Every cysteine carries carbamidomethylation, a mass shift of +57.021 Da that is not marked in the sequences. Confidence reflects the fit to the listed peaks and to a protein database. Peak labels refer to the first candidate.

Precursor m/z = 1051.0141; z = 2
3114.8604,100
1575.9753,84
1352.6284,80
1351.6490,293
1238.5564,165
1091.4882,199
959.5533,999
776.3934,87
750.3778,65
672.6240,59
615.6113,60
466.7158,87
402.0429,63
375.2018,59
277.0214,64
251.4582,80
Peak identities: b3 at 375.2018, b6 at 750.3778, y7 at 776.3934, y10 at 1091.4882, y11 at 1238.5564, y12 at 1351.6490
Top hit: NLFDFIIFDEASQSAVER
Assignment confidence: very likely, 90%
PTMs: none
Formula: C95H141N23O31
Calculated monoisotopic mass: 2100.0164 Da
Precursor error: -1.3 ppm
Source protein: Putative superfamily I DNA and RNA helicase (NVIE_009130, A0A060HHV4)
Measured neutral mass: 2100.014 Da

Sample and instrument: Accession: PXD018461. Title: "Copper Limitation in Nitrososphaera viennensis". The sample is from Nitrososphaera viennensis EN76. Sample details: strain: EN76; material: cells; treatment: copper limitation (TETA chelator); time: 13 days; extract: TRIzol protein extract. enzyme=trypsin. The instrument used was Q Exactive Plus. Peaks come from MaxQuant's processed lists, in which most multiply charged fragments are given as 1+.